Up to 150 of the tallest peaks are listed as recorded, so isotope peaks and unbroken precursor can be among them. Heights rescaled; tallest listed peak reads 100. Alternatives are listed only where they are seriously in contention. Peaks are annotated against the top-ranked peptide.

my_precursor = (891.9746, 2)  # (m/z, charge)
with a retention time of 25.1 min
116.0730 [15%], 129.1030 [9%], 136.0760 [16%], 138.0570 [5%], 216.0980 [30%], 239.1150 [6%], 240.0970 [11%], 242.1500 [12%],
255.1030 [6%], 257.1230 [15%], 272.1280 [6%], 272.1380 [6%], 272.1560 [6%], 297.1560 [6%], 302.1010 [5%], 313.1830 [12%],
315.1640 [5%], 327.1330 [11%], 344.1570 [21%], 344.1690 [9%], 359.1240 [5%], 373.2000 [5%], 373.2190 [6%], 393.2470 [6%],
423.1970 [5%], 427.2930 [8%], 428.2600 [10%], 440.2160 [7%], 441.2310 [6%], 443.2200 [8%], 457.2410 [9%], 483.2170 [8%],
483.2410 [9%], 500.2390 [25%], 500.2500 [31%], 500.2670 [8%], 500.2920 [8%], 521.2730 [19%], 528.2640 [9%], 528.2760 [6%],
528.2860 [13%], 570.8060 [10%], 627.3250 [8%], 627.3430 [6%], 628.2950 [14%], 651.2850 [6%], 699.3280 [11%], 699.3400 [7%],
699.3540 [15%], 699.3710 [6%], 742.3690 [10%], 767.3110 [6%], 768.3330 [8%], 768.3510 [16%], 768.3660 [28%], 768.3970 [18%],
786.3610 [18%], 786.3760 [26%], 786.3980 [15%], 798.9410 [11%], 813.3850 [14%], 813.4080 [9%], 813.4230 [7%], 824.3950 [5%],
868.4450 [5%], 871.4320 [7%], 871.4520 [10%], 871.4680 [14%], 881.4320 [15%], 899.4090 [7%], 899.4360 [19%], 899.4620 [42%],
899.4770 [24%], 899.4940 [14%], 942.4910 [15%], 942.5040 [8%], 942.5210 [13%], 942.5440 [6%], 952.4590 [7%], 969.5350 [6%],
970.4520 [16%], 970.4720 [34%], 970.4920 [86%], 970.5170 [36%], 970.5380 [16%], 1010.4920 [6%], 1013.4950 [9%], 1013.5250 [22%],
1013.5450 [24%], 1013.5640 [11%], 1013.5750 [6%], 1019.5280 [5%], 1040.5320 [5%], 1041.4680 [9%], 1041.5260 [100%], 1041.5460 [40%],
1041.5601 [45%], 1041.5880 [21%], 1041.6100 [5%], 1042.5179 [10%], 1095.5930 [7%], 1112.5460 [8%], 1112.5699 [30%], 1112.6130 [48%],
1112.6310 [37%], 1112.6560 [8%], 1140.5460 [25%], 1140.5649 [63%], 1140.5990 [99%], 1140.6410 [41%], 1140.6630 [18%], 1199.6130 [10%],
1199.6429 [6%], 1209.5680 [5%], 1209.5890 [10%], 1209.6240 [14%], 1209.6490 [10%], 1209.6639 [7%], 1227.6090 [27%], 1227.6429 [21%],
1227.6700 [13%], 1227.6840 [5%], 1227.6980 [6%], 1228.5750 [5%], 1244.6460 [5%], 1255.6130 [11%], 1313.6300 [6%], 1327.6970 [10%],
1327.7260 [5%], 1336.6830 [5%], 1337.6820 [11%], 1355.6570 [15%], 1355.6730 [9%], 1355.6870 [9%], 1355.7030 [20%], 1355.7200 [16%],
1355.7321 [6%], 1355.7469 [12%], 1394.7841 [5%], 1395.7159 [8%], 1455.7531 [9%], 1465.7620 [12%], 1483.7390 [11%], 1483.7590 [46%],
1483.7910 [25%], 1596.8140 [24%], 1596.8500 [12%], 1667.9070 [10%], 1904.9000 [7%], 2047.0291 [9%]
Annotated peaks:
ion	m/z
y1	116.0730
y4	428.2600
b2	272.1380
b4	500.2500
b5	628.2950
b6	699.3540
b7	786.3760
b8	899.4620
b9	970.4920
b10	1041.5260
b10++	521.2730
b11	1140.5990
b11++	570.8060
b12	1227.6429
b13	1355.6870
b14	1483.7590
b14++	742.3690
b15	1596.8500
b16	1667.9070
b4-NH3	483.2170
b7-H2O	768.3660
b8-H2O	881.4320
b8-H2O++	441.2310
b12-H2O	1209.6240
b13-H2O	1337.6820
b14-H2O	1465.7620
a8	871.4680
a9	942.5040
a10	1013.5450
a11	1112.6130
a12	1199.6429
a13	1327.6970
a14	1455.7531
int AAV	242.1500
int SQQ	344.1570
int SQQL	457.2410
Top hit: RDLDQASLAAVSQQLAP (confidence 0.99)
Mods: none | Molecular formula: C75H127N23O27 | Theoretical neutral mass: 1781.9272 Da | Mass error: +4.2 ppm | Bond coverage: 14 of 16 | Organism: Homo sapiens | Measured neutral mass: 1781.935 Da | Order not fixed by the main ion series: R1-D2, L3-D4

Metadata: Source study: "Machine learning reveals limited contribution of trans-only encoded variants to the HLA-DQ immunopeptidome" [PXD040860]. Source species: Homo sapiens. The sample: run type: fraction series; strain: IHW09090; material: HLA-homozygous B lymphoblastoid cells; medium: RPMI with 15% fetal bovine serum and sodium pyruvate; extract: HLA-DQ-bound peptides (SPVL3 antibody affinity eluate); fraction: RP-HPLC fraction 23. The samples were not digested with a protease. The instrument used was TripleTOF 5600.